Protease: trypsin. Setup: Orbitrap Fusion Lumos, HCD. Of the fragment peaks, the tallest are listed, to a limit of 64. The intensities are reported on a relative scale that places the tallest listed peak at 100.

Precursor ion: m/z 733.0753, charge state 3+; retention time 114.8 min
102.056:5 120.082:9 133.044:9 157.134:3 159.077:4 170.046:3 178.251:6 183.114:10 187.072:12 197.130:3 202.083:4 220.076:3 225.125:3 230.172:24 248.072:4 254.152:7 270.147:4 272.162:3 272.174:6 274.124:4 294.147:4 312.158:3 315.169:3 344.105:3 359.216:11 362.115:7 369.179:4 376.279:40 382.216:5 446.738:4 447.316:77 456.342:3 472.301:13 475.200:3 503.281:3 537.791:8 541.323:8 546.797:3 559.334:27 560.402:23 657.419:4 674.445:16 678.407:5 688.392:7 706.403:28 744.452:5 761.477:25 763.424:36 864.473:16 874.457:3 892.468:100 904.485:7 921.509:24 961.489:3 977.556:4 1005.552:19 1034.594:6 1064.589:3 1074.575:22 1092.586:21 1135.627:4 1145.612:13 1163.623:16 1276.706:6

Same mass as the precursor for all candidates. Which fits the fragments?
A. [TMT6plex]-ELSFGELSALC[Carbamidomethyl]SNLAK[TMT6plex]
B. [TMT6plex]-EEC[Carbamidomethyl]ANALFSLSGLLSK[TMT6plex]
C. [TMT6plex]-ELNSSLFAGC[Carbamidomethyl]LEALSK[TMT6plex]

Option A.

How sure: firm
Identified fragments: 102.056 immonium E | 120.082 immonium F | 133.044 immonium C(cam) | 159.077 internal SA | 187.072 internal GE | 202.083 internal SN | 220.076 internal C[Carbamidomethyl]S-CO | 230.172 cleaved tag | 248.072 internal C[Carbamidomethyl]S | 254.152 internal LSA-H2O | 272.162 internal LSA | 274.124 internal LC[Carbamidomethyl] | 315.169 internal SNL | 344.105 internal C[Carbamidomethyl]SN-H2O | 359.216 b1 | 362.115 internal C[Carbamidomethyl]SN | 376.279 y1 | 447.316 y2 | 472.301 b2 | 475.200 internal LC[Carbamidomethyl]SN | 541.323 b3-H2O | 559.334 b3 | 560.402 y3 | 657.419 y4-NH3 | 674.445 y4 | 678.407 a4 | 688.392 b4-H2O | 706.403 b4 | 744.452 y5-NH3 | 761.477 y5 | 763.424 b5 | 864.473 a6 | 874.457 b6-H2O | 892.468 b6 | 904.485 y6-NH3 | 921.509 y6 | 977.556 a7 | 1005.552 b7 | 1034.594 y7 | 1064.589 a8 | 1074.575 b8-H2O | 1092.586 b8 | 1135.627 a9 | 1145.612 b9-H2O | 1163.623 b9 | 1276.706 b10